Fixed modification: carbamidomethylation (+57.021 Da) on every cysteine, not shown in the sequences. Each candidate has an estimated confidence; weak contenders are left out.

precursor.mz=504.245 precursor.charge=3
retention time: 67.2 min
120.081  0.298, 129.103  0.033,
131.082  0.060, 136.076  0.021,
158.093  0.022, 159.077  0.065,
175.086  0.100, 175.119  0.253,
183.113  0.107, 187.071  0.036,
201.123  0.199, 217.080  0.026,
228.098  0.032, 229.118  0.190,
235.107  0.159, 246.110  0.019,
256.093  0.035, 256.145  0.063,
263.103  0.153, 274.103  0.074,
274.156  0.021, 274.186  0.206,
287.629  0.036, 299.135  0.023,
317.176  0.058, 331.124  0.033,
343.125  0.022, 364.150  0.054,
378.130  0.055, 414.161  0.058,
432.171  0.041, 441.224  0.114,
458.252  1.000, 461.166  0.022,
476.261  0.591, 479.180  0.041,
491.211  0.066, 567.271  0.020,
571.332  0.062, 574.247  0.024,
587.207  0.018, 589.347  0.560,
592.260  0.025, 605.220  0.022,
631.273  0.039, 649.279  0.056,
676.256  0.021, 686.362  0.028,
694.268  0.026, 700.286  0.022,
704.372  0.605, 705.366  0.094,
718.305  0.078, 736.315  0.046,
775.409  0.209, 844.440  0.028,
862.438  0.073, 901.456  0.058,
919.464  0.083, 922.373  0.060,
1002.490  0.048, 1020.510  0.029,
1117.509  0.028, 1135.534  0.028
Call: LDFDTGSADLW(+15.99)VR
Posterior probability: 0.90
Formula: C67H99N17O23; Theoretical neutral mass: 1509.7100 Da; Cleavages seen: 11 of 12; Observed mass: 1509.713 Da; Order not fixed by the main ion series: L1-D2
Labelled peaks: 458.252 y3-H2O, 704.372 y5, 476.261 y3, 589.347 y4, 120.081 imm. F, 175.119 y1, 775.409 y6, 274.186 y2, 201.123 a2, 229.118 b2, 235.107 int. DF-CO, 263.103 int. DF, 919.464 y8, 718.305 b7-H2O, 274.103 int. DTG, 862.438 y7, 491.211 b4, 159.077 int. TG, 571.332 y4-H2O, 131.082 int. TG-CO, 922.373 b9, 901.456 y8-H2O, 649.279 b6, 378.130 int. DFD, 364.150 int. FDT, 1002.490 y9-H2O, 736.315 b7, 479.180 int. DFDT, 631.273 b6-H2O, 187.071 int. AD, 256.093 int. DTG-H2O, 331.124 int. GSAD, 228.098 int. TGS-H2O, 1020.510 y9, 686.362 y5-H2O, 1135.534 y10, 844.440 y7-H2O, 217.080 int. DT, 592.260 b5, 574.247 b5-H2O, 158.093 y1-NH3, 246.110 int. TGS

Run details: The sample was obtained from Sordaria macrospora. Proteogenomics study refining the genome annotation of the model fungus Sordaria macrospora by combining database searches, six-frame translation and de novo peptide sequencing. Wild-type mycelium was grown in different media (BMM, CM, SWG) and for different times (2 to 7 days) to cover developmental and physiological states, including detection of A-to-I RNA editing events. Sample conditions: strain: R19027 (wild type); genotype: wild type; genome: PRJNA391581; material: mycelium; time: 7 days; medium: BMM liquid medium; method: trypsin digestion, pH 8. The protease used was trypsin.